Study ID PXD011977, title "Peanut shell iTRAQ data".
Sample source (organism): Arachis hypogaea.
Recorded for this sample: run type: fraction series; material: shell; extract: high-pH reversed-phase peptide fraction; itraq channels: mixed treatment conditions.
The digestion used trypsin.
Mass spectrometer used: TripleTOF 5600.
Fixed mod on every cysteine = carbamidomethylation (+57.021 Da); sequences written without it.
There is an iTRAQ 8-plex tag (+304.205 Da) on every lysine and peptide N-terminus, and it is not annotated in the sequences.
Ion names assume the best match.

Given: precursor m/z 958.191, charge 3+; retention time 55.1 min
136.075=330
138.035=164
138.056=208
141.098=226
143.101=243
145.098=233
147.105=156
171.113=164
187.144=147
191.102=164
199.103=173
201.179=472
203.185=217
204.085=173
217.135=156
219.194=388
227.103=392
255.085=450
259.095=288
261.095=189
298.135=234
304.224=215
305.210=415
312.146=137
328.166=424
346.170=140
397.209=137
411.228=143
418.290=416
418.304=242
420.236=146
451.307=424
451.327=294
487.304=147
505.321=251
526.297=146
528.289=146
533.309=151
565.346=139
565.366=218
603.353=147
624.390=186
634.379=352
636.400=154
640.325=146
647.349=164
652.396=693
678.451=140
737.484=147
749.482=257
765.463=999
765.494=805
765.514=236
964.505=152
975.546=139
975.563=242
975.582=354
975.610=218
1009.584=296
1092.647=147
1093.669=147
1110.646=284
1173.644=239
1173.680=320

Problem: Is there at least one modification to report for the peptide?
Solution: Nope.

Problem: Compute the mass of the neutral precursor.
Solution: It is 2871.551 Da, since (m/z − 1.00728) × 3 gives that value.

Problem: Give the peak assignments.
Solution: b1 at 418.290 | y1 at 451.327 | b2 at 505.321 | y2 at 565.366 | a3 at 624.390 | b3-H2O at 634.379 | b3 at 652.396 | y3 at 678.451 | a4 at 737.484 | y4 at 749.482 | b4 at 765.494 | y6 at 975.582 | b6 at 1009.584 | b7-H2O at 1092.647 | b7 at 1110.646 | y8 at 1173.680

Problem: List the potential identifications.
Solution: LSFLPFTIDTMEPTPEAINK, very strong, 99%

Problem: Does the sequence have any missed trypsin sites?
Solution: There are none.

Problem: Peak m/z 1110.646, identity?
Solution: mz=1110.646; ion=b7; description=the first 7 residues (LSFLPFT), charge 1+

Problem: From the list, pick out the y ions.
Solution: y1, y2, y3, y4, y6 and y8.

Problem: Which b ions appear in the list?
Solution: b1, b2, b3, b4, b6 and b7.